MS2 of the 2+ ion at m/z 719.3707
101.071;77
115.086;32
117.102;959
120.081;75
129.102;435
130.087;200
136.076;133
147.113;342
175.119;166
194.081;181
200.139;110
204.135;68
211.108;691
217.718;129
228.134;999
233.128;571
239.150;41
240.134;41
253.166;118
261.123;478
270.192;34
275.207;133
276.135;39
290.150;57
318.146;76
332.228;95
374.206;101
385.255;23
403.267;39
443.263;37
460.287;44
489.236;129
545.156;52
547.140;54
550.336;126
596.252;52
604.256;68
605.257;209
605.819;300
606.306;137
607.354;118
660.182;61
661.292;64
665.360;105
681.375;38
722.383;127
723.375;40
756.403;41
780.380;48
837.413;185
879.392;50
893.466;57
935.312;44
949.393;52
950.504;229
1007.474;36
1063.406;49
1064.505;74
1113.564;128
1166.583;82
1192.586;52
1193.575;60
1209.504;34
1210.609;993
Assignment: VQPYLDD[+57.0215]FQKK (confidence 35%) or VQPYLDDFQK[+57.0215]K (confidence 25%) or VQPYLD[+57.0215]DFQKK (confidence 10%)
Too few site-determining ions to place the modification firmly.
Observed mass: 1436.727 Da
Peak identities for the leading candidate: y1 147.113, y2 275.207, y3 403.267, y4 550.336, y5 722.383, y6 837.413, y7 950.504, y8 1113.564, y9 1210.609, y9²⁺ 605.819, b2 228.134, y1-H2O 129.102, y1-NH3 130.087, y3-H2O 385.255, y9-H2O 1192.586, y9-NH3 1193.575, b2-NH3 211.108, a2 200.139, internal PY-CO 233.128, internal PY 261.123, internal FQ 276.135, internal PYL 374.206, internal PYLD 489.236, imm(Q) 101.071, imm(F) 120.081, imm(Y) 136.076

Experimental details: The origin of the sample is Homo sapiens. Digest: trypsin. Measurements were performed with Q Exactive as the instrument.